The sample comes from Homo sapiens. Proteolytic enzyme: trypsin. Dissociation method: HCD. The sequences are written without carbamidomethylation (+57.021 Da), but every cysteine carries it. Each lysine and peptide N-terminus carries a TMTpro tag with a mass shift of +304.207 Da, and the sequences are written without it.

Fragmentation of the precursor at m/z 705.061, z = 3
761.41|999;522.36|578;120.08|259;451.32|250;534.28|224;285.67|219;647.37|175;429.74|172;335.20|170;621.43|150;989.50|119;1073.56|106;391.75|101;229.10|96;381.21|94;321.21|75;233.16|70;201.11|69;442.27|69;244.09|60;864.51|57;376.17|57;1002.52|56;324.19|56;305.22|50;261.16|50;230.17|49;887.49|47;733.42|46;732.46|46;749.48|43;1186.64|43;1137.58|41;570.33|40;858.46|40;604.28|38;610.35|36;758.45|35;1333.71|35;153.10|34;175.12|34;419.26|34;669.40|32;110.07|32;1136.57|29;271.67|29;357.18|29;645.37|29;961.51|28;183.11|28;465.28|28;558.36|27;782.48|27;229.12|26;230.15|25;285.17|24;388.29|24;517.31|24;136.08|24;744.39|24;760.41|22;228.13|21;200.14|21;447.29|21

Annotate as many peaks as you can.
451.32 y1+, 522.36 y2+, 621.43 y3+, 749.48 y4+, 864.51 y5+, 419.26 b1+, 534.28 b2+, 647.37 b3+, 761.41 b4+, 858.46 b5+, 989.50 b6+, 1136.57 b7+, 732.46 y4-NH3+, 744.39 b4-NH3+, 733.42 a4+, 961.51 a6+, 200.14 int LN-CO, 201.11 int PM-CO, 228.13 int LN, 229.10 int PM, 229.12 int DL, 233.16 int FL-CO, 244.09 int DQ, 261.16 int FL, 357.18 int LDQ, 604.28 int PMFLD, 120.08 imm F, 305.22 tag ion, 1137.58 b7+ 13C

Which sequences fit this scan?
{"NDLNPMFLDQVAK": 0.99}
Another precursor seems to contribute: HQVLFIADEIQTGLAR, 3+, precursor 705.74. Ions: 175.12 y1+, 517.31 y5+, 570.33 b2+, 645.37 y6+, 669.40 b3+, 758.45 y7+, 782.48 b4+, 887.49 y8+, 1002.52 y9+, 1073.56 y10+, 1186.64 y11+, 1333.71 y12+